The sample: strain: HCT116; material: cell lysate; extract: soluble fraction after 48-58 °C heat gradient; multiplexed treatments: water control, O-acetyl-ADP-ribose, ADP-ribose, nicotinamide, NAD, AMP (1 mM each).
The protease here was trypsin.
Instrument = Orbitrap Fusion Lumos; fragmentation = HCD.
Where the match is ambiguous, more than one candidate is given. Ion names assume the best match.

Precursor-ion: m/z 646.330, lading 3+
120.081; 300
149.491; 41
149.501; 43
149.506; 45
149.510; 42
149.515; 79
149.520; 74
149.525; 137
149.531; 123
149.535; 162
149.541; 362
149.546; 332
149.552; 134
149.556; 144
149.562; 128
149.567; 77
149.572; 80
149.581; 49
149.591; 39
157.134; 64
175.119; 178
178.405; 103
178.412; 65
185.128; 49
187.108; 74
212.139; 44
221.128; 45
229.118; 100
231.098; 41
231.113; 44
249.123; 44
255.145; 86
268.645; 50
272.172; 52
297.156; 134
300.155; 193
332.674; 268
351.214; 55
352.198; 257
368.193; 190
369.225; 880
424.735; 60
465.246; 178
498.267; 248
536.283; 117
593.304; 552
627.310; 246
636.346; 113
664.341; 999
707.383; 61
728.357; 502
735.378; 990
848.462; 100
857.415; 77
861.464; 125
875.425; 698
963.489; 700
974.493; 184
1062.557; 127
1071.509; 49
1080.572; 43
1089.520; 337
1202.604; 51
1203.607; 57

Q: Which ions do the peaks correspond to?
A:
immonium F: 120.081
int(AL-CO): 157.134
y1: 175.119
int(AL): 185.128
int(FT-CO): 221.128
int(LD): 229.118
int(TE): 231.098
int(FT-H2O): 231.113
int(FT): 249.123
y2-NH3: 255.145
y2: 272.172
int(ALD): 300.155
y3-H2O: 351.214
y3-NH3: 352.198
y3: 369.225
b1: 465.246
y4: 498.267
b2: 536.283
b3: 593.304
y5: 627.310
a4: 636.346
b4: 664.341
a5: 707.383
y6: 728.357
b5: 735.378
b6: 848.462
y7-H2O: 857.415
y7: 875.425
b7: 963.489
y8: 974.493
b8: 1062.557
y9-H2O: 1071.509
y9: 1089.520
y10: 1202.604
y10 isotope: 1203.607

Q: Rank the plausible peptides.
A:
1. (+304.21)-C(+57.02)AGAALDVFTEEPPR, 99%